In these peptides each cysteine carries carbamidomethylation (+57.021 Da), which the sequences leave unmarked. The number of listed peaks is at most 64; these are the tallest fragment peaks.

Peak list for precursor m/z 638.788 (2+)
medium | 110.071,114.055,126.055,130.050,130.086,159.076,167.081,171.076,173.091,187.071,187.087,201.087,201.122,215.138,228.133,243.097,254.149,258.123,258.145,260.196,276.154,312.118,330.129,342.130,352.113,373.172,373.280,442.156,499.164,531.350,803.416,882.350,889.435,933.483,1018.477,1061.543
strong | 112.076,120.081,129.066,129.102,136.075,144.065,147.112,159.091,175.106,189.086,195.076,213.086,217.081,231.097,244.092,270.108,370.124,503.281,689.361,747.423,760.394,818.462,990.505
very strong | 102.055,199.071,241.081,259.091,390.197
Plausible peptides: {"EEEEAWINEK": 0.99}
Modified residues: none | Calculated monoisotopic mass: 1275.5619 Da | Observed mass: 1275.561 Da
Fragment assignments: y1 +K 147.112, y2 +E 276.154, y3 +N 390.197, y4 +I 503.281, y5 +W 689.361, y6 +A 760.394, y7 +E 889.435, y8 +E 1018.477, b2 +EE 259.091, y1-18 129.102, y1-17 130.086, y2-18 258.145, y3-17 373.172, b2-18 241.081, b3-18 370.124, b4-18 499.164, a1 102.055, a2 231.097, int. EA-28 173.091, int. EA 201.087, int. IN 228.133, int. NE 244.092, int. AW 258.123, int. EEA-18 312.118, int. EEA 330.129, Imm-W 159.091
Likely also present: DTAGDASESALLK/2 at m/z 639.31, with b2 217.081, y2 260.196, y3 373.280, y5 531.350, y7 747.423, y8 818.462, y9 933.483, y10 990.505, y11 1061.543

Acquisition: Sampled organism(s): Homo sapiens. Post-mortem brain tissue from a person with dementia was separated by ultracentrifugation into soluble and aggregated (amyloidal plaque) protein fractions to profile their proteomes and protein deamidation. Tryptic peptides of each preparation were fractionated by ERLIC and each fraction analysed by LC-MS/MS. Sample conditions: run type: fraction series; material: post-mortem brain tissue; clinical group: dementia; fraction: ERLIC fraction 14. Which fragmentation method? HCD.